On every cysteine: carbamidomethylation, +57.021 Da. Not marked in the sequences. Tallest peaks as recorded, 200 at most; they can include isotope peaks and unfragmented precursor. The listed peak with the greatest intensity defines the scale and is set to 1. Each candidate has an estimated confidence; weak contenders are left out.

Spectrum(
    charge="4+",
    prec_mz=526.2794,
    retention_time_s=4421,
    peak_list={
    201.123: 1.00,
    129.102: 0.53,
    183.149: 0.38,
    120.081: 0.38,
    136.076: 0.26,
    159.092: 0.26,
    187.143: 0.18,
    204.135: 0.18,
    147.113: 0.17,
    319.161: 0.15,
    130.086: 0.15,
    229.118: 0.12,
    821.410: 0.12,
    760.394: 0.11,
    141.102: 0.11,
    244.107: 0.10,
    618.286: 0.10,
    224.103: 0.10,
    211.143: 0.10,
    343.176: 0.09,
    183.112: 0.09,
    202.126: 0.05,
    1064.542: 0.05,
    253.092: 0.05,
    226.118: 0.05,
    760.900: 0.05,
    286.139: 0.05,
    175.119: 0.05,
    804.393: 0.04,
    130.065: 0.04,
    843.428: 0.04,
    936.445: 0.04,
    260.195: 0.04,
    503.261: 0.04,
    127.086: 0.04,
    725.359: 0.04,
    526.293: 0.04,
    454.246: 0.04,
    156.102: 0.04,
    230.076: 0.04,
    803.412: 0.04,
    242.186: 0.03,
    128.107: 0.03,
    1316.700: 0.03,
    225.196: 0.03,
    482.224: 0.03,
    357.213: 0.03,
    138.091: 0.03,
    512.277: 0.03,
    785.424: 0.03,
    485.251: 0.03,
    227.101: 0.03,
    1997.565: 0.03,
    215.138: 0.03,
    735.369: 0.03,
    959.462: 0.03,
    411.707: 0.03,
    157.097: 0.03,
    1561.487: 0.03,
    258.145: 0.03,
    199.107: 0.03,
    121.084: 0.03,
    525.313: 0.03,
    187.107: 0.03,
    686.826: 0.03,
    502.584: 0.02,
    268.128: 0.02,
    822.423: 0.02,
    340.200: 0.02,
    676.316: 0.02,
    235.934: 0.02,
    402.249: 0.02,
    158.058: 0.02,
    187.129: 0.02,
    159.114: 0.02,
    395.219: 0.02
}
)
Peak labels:
y1: 147.113
y2: 204.135
y3: 319.161
y4: 482.224
y7: 821.410
y8: 936.445
y9: 1064.542
y13^2+: 760.394
b2: 229.118
b3: 286.139
y1-H2O: 129.102
y1-NH3: 130.086
y2-NH3: 187.107
y7-NH3: 804.393
y12-NH3: 1316.700
b3-H2O: 268.128
a2: 201.123
a3: 258.145
internal-GV: 157.097
internal-PI-CO: 183.149
internal-PI: 211.143
internal-LK: 242.186
internal-WG: 244.107
internal-PNK: 340.200
internal-WGV: 343.176
internal-LKD: 357.213
internal-PIWG: 454.246
internal-PNKY: 503.261
internal-PNKYN[Deamidated]: 618.286
imm. Y: 136.076
imm. W: 159.092
a2 M+1: 202.126
y13^2+ M+1: 760.900
Candidates:
- DLGSPIWGVLKDPNKYN[Deamidated]GK - 0.99
Formula: C96H148N24O29 | Theoretical neutral mass: 2101.0844 Da | Error: +1.9 ppm | Share of listed intensity explained: 69% | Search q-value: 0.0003 | Organism: Treponema denticola | Observed mass: 2101.088 Da | Residues the ladder does not order: D1-L2, S4-I6, W7-L10, P13-K15

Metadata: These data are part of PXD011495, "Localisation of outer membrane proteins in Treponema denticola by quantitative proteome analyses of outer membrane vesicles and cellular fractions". Taxon: Treponema denticola ATCC 35405. The sample: strain: ATCC 35405. The sample was digested using trypsin. Source instrument: Q Exactive.